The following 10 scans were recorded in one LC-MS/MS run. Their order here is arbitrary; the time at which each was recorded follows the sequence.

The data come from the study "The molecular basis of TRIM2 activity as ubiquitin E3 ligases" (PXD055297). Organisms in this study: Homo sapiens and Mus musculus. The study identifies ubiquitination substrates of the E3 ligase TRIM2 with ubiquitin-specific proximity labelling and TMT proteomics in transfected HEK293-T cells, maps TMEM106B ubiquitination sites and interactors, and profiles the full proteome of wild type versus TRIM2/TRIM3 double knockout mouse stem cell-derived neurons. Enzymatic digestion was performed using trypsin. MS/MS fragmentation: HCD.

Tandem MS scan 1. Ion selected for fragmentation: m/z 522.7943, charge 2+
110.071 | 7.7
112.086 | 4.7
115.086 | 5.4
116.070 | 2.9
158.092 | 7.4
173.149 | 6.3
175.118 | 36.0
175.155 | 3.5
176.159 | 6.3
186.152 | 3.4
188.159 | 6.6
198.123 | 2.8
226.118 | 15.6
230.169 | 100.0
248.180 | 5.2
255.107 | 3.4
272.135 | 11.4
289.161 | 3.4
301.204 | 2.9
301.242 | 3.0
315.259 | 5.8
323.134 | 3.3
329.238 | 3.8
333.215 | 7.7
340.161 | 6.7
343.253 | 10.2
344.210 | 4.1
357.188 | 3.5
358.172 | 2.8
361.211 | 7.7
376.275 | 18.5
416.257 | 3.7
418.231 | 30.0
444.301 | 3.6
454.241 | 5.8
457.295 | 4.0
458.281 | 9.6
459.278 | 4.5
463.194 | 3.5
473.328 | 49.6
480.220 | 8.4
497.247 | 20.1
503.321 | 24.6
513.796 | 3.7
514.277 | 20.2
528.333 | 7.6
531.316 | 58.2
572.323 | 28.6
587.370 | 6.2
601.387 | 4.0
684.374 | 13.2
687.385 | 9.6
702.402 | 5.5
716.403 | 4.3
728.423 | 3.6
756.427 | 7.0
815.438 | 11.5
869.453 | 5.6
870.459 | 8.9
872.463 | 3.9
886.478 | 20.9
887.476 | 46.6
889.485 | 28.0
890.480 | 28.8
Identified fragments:
175.118: y_1
289.161: y_2
514.277: y_4
684.374: y_6
361.211: b_1
418.231: b_2
531.316: b_3
756.427: b_5
870.459: b_6
158.092: y_1-NH3
272.135: y_2-NH3
497.247: y_4-NH3
333.215: a_1
503.321: a_3
513.796: parent-H2O^2+
340.161: internal-PQN
112.086: Imm-R-NH3
230.169: tag ion
Sequence: [+229.1629]-MGLPQNR
Estimated confidence: strong, 90%
Lower-ranked matches: none
Retention time: 29.1 min

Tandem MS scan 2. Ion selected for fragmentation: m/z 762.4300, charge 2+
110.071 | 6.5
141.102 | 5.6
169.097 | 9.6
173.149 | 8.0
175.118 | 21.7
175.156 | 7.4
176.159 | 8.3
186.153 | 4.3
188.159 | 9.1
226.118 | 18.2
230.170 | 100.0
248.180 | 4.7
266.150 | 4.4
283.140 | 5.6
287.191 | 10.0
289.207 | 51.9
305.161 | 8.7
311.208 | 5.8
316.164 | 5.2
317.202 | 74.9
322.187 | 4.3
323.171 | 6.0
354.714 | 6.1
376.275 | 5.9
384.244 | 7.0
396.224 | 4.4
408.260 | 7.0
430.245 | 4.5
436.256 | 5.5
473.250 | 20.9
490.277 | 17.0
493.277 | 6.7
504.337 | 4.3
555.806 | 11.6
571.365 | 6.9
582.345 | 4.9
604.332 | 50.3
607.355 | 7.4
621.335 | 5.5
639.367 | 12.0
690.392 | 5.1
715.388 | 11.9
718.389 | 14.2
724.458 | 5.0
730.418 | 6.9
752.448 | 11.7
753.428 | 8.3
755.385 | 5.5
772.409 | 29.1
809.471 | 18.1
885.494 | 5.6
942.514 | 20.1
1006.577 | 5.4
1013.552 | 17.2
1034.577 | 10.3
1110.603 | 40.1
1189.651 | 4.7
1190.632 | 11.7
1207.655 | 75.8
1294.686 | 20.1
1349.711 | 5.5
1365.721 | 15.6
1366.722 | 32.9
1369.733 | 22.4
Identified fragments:
175.118: y_1
322.187: y_2
490.277: y_4
715.388: y_6
772.409: y_7
885.494: y_8
942.514: y_9
1013.552: y_10
1110.603: y_11
555.806: y_11^2+
1207.655: y_12
604.332: y_12^2+
317.202: b_1
582.345: b_4
639.367: b_5
752.448: b_6
809.471: b_7
1034.577: b_9
305.161: y_2-NH3
473.250: y_4-NH3
755.385: y_7-NH3
1190.632: y_12-NH3
289.207: a_1
724.458: a_6
753.428: parent-H2O^2+
141.102: internal-PA-CO
169.097: internal-PA
226.118: internal-PQ
266.150: internal-PPA
283.140: internal-GPQ
316.164: internal-PAF
323.171: internal-PQP
396.224: internal-LGPQ
436.256: internal-PPAGL
493.277: internal-PPAGLG
230.170: tag ion
Sequence: [+229.1629]-SPPAGLGPQPAFR
Estimated confidence: very strong, 99%
Lower-ranked matches: none
Retention time: 50.2 min

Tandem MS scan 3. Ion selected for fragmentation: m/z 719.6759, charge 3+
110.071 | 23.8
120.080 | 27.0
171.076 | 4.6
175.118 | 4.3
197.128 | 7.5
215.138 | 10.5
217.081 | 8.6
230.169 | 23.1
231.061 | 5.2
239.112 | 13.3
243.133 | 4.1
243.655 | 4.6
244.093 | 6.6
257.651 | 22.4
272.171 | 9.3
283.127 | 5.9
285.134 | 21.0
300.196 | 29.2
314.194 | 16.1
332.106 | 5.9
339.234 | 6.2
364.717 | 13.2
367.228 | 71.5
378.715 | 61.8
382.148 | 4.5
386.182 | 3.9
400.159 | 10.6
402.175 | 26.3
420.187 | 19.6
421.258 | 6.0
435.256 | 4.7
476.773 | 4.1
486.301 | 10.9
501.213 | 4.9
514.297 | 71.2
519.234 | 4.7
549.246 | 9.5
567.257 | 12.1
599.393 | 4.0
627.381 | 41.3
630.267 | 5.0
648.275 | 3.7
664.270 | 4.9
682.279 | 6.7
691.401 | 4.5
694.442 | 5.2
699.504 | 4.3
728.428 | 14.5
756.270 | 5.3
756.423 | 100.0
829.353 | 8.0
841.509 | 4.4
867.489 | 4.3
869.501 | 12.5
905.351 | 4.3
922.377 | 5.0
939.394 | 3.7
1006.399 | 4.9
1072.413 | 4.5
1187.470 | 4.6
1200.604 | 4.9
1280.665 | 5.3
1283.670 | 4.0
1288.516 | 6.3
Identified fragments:
283.127: y_2
420.187: y_3
567.257: y_4
682.279: y_5
829.353: y_6
1187.470: y_9
1288.516: y_10
367.228: b_1
514.297: b_2
257.651: b_2^2+
627.381: b_3
314.194: b_3^2+
756.423: b_4
378.715: b_4^2+
869.501: b_5
435.256: b_5^2+
1200.604: b_8
402.175: y_3-H2O
549.246: y_4-H2O
664.270: y_5-H2O
939.394: y_7-H2O
476.773: b_6-H2O^2+
339.234: a_1
486.301: a_2
599.393: a_3
728.428: a_4
841.509: a_5
197.128: internal-IT-H2O
215.138: internal-IT
217.081: internal-TD
231.061: internal-DD
239.112: internal-HT
243.133: internal-IE
244.093: internal-DQ
285.134: internal-FH
332.106: internal-TDD
386.182: internal-FHT
400.159: internal-DFH
110.071: Imm-H
120.080: Imm-F
230.169: tag ion
Sequence: [+229.1629]-HFIEITDDQFDFHTY
Estimated confidence: strong, 95%
Lower-ranked matches: [+229.1629]-HFLEITDDQFDFHTY - very weak, 5%
These differ only by I and L, which have the same mass.
Retention time: 83.7 min

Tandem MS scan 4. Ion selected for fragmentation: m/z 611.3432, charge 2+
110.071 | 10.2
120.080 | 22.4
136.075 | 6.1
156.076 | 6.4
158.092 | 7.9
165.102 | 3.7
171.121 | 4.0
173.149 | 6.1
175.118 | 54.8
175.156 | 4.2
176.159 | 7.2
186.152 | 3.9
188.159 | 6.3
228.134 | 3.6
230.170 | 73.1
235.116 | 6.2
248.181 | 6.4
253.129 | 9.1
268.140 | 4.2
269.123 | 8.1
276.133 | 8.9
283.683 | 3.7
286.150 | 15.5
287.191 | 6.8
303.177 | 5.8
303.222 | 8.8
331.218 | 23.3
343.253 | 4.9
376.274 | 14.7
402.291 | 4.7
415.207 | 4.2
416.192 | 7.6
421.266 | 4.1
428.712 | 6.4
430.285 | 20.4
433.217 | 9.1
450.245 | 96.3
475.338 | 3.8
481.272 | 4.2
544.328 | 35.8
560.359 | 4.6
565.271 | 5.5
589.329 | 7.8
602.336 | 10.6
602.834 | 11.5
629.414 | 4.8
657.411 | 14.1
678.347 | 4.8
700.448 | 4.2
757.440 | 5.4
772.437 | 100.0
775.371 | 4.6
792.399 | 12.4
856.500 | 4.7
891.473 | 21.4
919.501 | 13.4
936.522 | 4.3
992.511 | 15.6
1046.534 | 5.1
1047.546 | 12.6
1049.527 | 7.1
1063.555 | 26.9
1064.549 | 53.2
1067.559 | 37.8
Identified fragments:
175.118: y_1
303.177: y_2
450.245: y_3
565.271: y_4
792.399: y_6
891.473: y_7
331.218: b_1
430.285: b_2
544.328: b_3
657.411: b_4
772.437: b_5
919.501: b_6
158.092: y_1-NH3
286.150: y_2-NH3
433.217: y_3-NH3
775.371: y_6-NH3
303.222: a_1
402.291: a_2
629.414: a_4
602.336: parent-H2O^2+
602.834: parent-NH3^2+
228.134: internal-NL
276.133: internal-FQ
120.080: Imm-F
230.170: tag ion
Sequence: [+229.1629]-TVNLDFQR
Estimated confidence: very strong, 99%
Lower-ranked matches: none
Retention time: 51.9 min

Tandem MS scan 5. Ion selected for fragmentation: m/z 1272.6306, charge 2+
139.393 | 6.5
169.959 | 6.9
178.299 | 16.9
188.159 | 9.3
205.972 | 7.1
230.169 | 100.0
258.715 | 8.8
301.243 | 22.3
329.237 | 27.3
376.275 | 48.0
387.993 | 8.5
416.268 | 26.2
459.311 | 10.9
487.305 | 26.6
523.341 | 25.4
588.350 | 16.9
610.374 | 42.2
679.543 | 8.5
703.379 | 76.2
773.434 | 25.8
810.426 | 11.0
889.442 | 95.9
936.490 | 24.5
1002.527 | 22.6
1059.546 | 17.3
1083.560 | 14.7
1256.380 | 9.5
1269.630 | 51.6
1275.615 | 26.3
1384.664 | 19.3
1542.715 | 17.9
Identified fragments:
376.275: y_1
523.341: y_2
610.374: y_3
773.434: y_4
936.490: y_5
1083.560: y_6
1269.630: y_8
1384.664: y_9
1542.715: y_11
329.237: b_1
416.268: b_2
487.305: b_3
588.350: b_4
703.379: b_5
889.442: b_7
1002.527: b_8
1059.546: b_9
1275.615: b_11
301.243: a_1
459.311: a_3
230.169: tag ion
Sequence: [+229.1629]-VSATDADIGTN[+0.9840]GEFYYSFK[+229.1629]
Estimated confidence: very strong, 99%
Lower-ranked matches: none
Retention time: 80.1 min

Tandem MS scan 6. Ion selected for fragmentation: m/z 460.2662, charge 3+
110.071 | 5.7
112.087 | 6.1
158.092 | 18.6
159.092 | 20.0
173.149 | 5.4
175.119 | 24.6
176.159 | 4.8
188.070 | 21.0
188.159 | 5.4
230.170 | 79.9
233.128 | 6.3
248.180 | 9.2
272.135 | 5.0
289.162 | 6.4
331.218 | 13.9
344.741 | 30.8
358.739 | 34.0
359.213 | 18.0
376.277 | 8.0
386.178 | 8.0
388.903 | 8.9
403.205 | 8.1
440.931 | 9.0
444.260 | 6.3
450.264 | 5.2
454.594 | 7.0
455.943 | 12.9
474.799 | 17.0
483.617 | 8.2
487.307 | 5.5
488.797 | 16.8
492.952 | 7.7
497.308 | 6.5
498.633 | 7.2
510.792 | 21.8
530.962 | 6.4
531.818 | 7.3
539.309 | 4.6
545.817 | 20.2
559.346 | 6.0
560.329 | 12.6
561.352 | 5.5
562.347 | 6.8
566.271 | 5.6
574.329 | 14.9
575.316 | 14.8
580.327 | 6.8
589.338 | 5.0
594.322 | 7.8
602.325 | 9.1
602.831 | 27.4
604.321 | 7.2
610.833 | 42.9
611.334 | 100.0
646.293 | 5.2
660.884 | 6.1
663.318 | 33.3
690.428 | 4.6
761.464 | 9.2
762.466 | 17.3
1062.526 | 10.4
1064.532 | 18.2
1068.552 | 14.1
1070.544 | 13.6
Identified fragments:
175.119: y_1
289.162: y_3
403.205: y_4
566.271: y_5
663.318: y_6
510.792: y_7^2+
359.213: b_1
358.739: b_2^2+
488.797: b_4^2+
545.817: b_5^2+
574.329: b_6^2+
158.092: y_1-NH3
272.135: y_3-NH3
386.178: y_4-NH3
646.293: y_6-NH3
594.322: b_7-NH3^2+
331.218: a_1
454.594: parent-NH3^3+
112.087: Imm-R-NH3
230.170: tag ion
Sequence: [+229.1629]-EK[+229.1629]PYNGGR
Estimated confidence: very strong, 99%
Lower-ranked matches: none
Retention time: 19.1 min

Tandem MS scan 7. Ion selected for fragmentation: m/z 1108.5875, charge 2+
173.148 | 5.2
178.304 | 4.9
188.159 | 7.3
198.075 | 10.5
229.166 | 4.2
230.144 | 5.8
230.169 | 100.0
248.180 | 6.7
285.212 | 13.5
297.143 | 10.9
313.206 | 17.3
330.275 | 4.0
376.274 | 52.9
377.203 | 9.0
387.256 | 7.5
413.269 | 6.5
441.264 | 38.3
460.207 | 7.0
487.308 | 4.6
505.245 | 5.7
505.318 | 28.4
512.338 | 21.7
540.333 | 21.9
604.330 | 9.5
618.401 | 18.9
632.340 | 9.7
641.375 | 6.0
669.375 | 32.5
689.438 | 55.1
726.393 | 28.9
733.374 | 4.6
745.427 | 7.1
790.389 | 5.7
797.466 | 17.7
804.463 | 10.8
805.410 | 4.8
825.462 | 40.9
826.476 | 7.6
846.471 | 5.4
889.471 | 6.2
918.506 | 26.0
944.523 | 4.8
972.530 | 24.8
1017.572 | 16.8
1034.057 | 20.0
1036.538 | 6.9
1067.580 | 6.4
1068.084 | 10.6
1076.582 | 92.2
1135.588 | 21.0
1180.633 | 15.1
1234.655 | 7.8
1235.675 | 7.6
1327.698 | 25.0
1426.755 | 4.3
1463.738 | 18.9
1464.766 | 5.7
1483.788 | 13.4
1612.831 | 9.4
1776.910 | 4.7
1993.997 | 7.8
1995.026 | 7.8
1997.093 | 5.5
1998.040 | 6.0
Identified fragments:
376.274: y_1
505.318: y_2
618.401: y_3
689.438: y_4
804.463: y_5
918.506: y_6
1017.572: y_7
1180.633: y_8
1327.698: y_9
1426.755: y_10
1483.788: y_11
1612.831: y_12
377.203: b_1
604.330: b_3
733.374: b_4
790.389: b_5
889.471: b_6
1036.538: b_7
487.308: y_2-H2O
441.264: b_2-CH4SO
540.333: b_3-CH4SO
669.375: b_4-CH4SO
726.393: b_5-CH4SO
825.462: b_6-CH4SO
972.530: b_7-CH4SO
1135.588: b_8-CH4SO
1234.655: b_9-CH4SO
1463.738: b_11-CH4SO
1076.582: parent-CH4SO^2+
230.169: tag ion
Sequence: [+229.1629]-M[+15.9949]QVEGVFYVNDALEK[+229.1629]
Estimated confidence: very strong, 99%
Lower-ranked matches: none
Retention time: 76.6 min

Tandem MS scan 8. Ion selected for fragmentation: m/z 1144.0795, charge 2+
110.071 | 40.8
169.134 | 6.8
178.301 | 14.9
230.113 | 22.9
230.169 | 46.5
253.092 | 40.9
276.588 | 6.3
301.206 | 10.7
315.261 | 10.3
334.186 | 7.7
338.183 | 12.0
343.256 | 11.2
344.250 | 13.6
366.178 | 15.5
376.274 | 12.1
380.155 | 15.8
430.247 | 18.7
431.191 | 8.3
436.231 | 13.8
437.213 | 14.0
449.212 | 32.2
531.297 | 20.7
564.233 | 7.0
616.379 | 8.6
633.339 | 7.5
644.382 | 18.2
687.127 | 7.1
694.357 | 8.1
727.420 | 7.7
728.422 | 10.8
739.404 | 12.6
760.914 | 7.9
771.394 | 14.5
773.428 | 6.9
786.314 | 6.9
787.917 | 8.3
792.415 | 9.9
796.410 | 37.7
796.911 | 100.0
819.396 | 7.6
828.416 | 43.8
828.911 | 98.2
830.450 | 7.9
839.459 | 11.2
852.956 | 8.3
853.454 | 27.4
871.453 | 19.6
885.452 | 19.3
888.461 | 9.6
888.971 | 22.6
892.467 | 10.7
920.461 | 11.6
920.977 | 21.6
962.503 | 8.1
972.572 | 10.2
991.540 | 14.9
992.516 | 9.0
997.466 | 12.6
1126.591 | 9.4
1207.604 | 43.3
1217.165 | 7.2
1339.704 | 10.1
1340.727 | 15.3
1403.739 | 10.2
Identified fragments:
230.113: y_2
301.206: b_1
430.247: b_2
531.297: b_3
644.382: b_4
892.467: b_6
991.540: b_7
1207.604: b_9
1403.739: b_11
828.416: b_13^2+
920.461: b_15^2+
431.191: y_4-NH3
727.420: b_5-CH4SO
819.396: b_13-H2O^2+
334.186: internal-PVH
366.178: internal-HDI
437.213: internal-HDIA
449.212: internal-DPVH
633.339: internal-PVHDIA
110.071: Imm-H
230.169: tag ion
Sequence: [+229.1629]-AETLM[+15.9949]TVTDPVHDIAFAPN
Estimated confidence: very strong, 99%
Lower-ranked matches: none
Retention time: 79.5 min

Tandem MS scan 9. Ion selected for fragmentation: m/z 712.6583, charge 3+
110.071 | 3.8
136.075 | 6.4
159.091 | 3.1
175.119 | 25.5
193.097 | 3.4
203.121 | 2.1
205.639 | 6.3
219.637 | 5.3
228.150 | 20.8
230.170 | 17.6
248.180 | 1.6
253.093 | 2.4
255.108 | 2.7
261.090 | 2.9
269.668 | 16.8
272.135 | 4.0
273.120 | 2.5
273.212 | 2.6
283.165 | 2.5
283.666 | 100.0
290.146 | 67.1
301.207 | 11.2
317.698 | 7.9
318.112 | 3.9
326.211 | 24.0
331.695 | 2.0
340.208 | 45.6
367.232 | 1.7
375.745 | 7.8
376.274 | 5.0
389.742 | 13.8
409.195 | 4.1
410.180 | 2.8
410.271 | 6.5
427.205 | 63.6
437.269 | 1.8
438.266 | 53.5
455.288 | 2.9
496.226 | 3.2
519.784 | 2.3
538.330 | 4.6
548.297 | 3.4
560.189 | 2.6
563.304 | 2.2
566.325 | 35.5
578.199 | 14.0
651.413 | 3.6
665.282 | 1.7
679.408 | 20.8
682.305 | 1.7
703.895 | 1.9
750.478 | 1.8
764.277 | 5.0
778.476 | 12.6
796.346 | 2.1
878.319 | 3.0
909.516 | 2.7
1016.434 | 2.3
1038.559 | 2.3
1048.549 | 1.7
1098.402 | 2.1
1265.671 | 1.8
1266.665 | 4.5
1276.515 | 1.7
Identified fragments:
175.119: y_1
290.146: y_2
427.205: y_3
578.199: y_4
764.277: y_5
878.319: y_6
1098.402: y_8
301.207: b_1
438.266: b_2
219.637: b_2^2+
566.325: b_3
283.666: b_3^2+
679.408: b_4
340.208: b_4^2+
778.476: b_5
389.742: b_5^2+
909.516: b_6
1038.559: b_7
519.784: b_7^2+
548.297: b_8^2+
272.135: y_2-H2O
273.120: y_2-NH3
409.195: y_3-H2O
410.180: y_3-NH3
560.189: y_4-H2O
331.695: b_4-NH3^2+
273.212: a_1
410.271: a_2
538.330: a_3
651.413: a_4
750.478: a_5
253.093: internal-HD
261.090: internal-ME
318.112: internal-MEG
110.071: Imm-H
136.075: Imm-Y
159.091: Imm-W
230.170: tag ion
Sequence: [+229.1629]-AHQLVMEGYNWC[+47.9847]HDR
Estimated confidence: strong, 90%
Lower-ranked matches: none
Retention time: 50.8 min

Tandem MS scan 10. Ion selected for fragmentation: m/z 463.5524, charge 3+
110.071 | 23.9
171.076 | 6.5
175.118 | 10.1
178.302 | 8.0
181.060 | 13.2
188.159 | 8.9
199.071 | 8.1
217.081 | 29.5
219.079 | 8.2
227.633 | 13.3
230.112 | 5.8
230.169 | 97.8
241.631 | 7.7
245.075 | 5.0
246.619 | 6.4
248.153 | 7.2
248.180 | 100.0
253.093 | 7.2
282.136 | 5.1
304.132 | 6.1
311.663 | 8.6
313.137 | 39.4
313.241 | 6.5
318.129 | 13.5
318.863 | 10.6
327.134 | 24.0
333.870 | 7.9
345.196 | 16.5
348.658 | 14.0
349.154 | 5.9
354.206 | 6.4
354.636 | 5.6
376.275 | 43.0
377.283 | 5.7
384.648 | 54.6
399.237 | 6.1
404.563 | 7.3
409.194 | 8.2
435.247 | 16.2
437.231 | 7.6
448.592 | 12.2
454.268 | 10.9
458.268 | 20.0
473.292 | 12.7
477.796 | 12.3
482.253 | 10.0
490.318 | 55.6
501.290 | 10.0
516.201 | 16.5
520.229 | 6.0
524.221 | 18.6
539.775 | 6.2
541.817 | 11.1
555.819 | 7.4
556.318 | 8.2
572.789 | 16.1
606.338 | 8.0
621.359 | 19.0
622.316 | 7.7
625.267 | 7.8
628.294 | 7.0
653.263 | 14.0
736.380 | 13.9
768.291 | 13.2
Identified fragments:
376.275: y_1
490.318: y_2
621.359: y_3
736.380: y_4
437.231: y_5^2+
572.789: y_7^2+
245.075: b_2
516.201: b_4
653.263: b_5
327.134: b_5^2+
768.291: b_6
384.648: b_6^2+
473.292: y_2-NH3
318.129: b_5-H2O^2+
217.081: a_2
625.267: a_5
409.194: internal-DRH
524.221: internal-DRHD
110.071: Imm-H
230.169: tag ion
Sequence: DEDRHDMNK[+229.1629]
Estimated confidence: very strong, 99%
Lower-ranked matches: none
Retention time: 14.4 min